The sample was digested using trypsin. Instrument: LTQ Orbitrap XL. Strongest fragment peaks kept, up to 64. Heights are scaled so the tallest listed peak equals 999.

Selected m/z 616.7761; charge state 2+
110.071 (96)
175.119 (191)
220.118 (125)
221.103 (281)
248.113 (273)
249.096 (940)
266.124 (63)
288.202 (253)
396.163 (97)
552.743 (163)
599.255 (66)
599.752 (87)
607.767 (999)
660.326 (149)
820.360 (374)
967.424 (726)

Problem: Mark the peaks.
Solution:
175.119 → y_1+
288.202 → y_2+
660.326 → y_5+
820.360 → y_6+
967.424 → y_7+
552.743 → y_8++
266.124 → b_2+
248.113 → b_2-H2O+
249.096 → b_2-NH3+
396.163 → b_3-NH3+
607.767 → precursor-H2O++
110.071 → imm H

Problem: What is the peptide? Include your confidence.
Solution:
1. QHFC[Carbamidomethyl]NEELR (0.99)

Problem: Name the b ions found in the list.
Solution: b2.

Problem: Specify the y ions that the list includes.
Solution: y1, y2, y5, y6, y7 and y8.

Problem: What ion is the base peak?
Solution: The peak at m/z 607.767 comes from precursor-H2O++, that is, the whole peptide after loss of water.